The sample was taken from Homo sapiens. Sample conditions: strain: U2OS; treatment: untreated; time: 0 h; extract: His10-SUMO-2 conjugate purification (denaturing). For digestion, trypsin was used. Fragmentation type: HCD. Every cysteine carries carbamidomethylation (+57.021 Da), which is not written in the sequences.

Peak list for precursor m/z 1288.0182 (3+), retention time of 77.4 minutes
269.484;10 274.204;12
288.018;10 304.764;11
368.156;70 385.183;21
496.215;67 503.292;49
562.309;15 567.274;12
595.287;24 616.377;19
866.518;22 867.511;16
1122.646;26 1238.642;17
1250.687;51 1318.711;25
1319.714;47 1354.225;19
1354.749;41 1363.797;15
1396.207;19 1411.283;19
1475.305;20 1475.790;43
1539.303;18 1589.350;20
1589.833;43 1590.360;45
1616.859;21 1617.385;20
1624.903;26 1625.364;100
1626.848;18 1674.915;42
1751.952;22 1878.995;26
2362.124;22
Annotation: y4 = 503.29; y5 = 616.38; y7 = 866.52; y9 = 1122.65; y10 = 1250.69; y11 = 1363.80; y15 = 1879.00; y21^2 = 1318.71; y22^2 = 1354.23; y24^2 = 1475.31; y25^2 = 1539.30; y26^2 = 1589.83; y27^2 = 1625.36; y28^2 = 1674.92; y27-NH3^2 = 1616.86; b3-H2O = 368.16; b4-H2O = 496.22; b5-H2O = 595.29; int(QQQ) = 385.18
Top hit: EQQQVATQQ[+0.9840]LAFQQQLLQMQQLQQQHLLSLQR
Certainty: toss-up
Alternatives: EQQQVATQ[+0.9840]QLAFQQQLLQMQQLQQQHLLSLQR, long shot; EQQQVATQQLAFQQQLLQMQQLQQQHLLSLQR via the M+1 peak, long shot
Species: Homo sapiens
Measured neutral mass: 3861.033 Da